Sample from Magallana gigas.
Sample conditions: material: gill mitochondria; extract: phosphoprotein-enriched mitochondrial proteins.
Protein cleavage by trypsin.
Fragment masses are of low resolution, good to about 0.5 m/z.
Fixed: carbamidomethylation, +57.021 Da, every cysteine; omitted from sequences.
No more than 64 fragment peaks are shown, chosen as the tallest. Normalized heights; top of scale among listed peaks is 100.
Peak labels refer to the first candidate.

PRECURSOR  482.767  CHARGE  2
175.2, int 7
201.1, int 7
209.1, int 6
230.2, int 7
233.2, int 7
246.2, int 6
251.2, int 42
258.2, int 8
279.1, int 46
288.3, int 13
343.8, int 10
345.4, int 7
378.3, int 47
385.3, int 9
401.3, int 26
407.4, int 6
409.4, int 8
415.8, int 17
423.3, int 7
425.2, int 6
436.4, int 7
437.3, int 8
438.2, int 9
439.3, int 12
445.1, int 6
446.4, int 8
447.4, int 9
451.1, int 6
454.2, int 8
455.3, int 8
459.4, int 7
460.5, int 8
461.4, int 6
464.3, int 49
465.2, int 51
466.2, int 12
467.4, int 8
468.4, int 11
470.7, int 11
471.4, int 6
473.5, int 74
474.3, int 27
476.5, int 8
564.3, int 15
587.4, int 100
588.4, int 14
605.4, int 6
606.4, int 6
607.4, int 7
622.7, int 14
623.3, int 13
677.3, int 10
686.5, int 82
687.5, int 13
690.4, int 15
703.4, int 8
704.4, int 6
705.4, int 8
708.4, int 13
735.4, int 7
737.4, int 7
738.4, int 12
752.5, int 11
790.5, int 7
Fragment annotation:
y(1)+ +R: 175.2
y(2)+ +I: 288.3
y(3)+ +I: 401.3
y(4)+ +W: 587.4
y(5)+ +V: 686.5
y(5)++: 343.8
b(2)+ +DY: 279.1
b(3)+ +V: 378.3
b(4)+ +W: 564.3
b(5)+ +I: 677.3
b(6)+ +I: 790.5
a(2)+: 251.2
prec-H2O++: 473.5
y(4)+ iso1: 588.4
y(5)+ iso1: 687.5
Likeliest peptide: DYVWIIR, probability 99%
Elemental formula: C47H69N11O11; Monoisotopic mass: 963.5178 Da; Share of listed intensity explained: 50%; Order not fixed by the main ion series: D1-Y2